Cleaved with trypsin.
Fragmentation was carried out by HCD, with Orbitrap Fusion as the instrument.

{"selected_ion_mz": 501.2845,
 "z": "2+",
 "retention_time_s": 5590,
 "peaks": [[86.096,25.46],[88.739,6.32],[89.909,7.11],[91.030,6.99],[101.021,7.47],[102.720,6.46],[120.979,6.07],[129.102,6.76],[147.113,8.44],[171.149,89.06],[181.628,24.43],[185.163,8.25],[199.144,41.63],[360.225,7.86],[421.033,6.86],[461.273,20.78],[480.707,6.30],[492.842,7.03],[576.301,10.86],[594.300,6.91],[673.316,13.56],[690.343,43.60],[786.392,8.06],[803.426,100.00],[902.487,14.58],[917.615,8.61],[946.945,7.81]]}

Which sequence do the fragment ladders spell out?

With m/z 501.2845 and charge 2+, the precursor has a neutral mass of 1000.554 Da.

y ladder, starting at 19.018 for water plus a proton, read from the C-terminus:
y1 147.113: +128.095 = K
y(n) 360.225: +213.112 = a gap that fits G + R, or N + V (order open)
y(n) 461.273: +101.048 = T
y(n) 576.301: +115.028 = D
y(n) 690.343: +114.042 = N
y(n) 803.426: +113.083 = L/I
y(n) 902.487: +99.061 = V
Going from the last y ion to the whole peptide (MH+): 99.07 = V

Putting the steps together: VVLNDT<gap 213.112>K. This is not a full sequence. L is written for L/I.

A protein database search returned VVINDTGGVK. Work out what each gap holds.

- GGV: calculated 213.111, observed 213.112
The whole peptide comes to 1000.555 Da, against 1000.554 measured.

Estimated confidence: 0.99
Explained peaks: y8 (803.426), a2 (171.149), y7 (690.343), b2 (199.144), imm(L/I) (86.096), y5 (461.273), y9 (902.487), y7-NH3 (673.316), y6 (576.301), y1 (147.113), y8-NH3 (786.392), y4 (360.225), y1-H2O (129.102)